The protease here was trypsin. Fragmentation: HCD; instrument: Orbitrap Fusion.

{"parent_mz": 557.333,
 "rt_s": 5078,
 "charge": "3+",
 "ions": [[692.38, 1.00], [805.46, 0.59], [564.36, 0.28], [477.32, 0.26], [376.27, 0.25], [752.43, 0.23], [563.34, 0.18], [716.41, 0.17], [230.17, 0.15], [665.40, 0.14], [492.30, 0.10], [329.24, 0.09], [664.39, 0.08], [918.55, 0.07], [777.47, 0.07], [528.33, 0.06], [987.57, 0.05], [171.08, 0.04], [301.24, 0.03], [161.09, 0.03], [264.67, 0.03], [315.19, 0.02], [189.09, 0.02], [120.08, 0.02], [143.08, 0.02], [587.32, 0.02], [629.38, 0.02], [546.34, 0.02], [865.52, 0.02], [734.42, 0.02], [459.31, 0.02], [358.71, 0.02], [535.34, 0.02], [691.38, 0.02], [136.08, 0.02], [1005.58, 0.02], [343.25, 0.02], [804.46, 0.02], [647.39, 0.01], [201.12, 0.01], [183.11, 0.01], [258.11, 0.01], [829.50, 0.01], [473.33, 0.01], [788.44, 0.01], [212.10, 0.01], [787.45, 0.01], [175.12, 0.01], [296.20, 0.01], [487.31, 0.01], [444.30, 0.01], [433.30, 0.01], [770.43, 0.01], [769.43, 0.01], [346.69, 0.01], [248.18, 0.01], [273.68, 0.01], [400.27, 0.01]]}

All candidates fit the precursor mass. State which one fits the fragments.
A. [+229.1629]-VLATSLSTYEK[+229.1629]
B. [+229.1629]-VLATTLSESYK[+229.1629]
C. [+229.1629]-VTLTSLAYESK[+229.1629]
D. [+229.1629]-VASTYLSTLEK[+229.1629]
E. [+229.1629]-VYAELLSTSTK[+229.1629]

[+229.1629]-VYAELLSTSTK[+229.1629], listed as E.

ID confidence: 99%
Marked peaks: 692.38 is b4 | 805.46 is b5 | 564.36 is y3 | 477.32 is y2 | 376.27 is y1 | 752.43 is y5 | 563.34 is b3 | 230.17 is tag ion | 665.40 is y4 | 492.30 is b2 | 329.24 is b1 | 664.39 is a4 | 918.55 is b6 | 777.47 is a5 | 987.57 is b7-H2O | 171.08 is ST-H2O internal | 301.24 is a1 | 161.09 is ST-CO internal | 189.09 is ST internal | 546.34 is y3-H2O | 865.52 is y6 | 734.42 is y5-H2O | 459.31 is y2-H2O | 535.34 is a3 | 136.08 is immonium Y | 1005.58 is b7 | 647.39 is y4-H2O | 201.12 is LS internal | 183.11 is LS-H2O internal | 787.45 is b5-H2O | 273.68 is y3-H2O²⁺